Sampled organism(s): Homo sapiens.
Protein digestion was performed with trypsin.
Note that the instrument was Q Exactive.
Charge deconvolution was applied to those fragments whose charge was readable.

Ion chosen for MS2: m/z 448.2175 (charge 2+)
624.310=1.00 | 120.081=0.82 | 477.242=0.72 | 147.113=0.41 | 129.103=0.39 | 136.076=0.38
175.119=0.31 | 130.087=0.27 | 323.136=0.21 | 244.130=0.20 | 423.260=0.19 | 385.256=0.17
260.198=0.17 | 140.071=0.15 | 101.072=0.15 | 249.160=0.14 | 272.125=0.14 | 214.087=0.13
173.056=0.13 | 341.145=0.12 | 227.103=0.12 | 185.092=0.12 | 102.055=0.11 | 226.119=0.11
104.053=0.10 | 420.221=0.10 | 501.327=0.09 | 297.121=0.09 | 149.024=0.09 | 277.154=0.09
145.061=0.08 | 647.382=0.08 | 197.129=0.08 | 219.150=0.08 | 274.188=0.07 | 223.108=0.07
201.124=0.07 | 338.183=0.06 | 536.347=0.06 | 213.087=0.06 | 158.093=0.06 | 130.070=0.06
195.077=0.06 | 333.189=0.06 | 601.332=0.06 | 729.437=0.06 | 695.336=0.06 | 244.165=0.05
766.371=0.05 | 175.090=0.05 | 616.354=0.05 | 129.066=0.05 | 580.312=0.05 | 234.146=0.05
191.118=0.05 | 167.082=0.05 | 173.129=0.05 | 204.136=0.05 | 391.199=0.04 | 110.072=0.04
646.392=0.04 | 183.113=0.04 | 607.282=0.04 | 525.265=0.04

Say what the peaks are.
a1: 102.055
immonium F: 120.081
y1-NH3: 158.093
y1: 175.119
a3: 244.130
b3: 272.125
y4: 477.242
y5-NH3: 607.282
y5: 624.310

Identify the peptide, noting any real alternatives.
* EAAFSNTR 99%

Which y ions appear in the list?
y1, y4 and y5.

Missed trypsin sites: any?
Missed cleavages: none.

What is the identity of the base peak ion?
m/z 624.310, ion y5, the last 5 residues (FSNTR), charge 1+.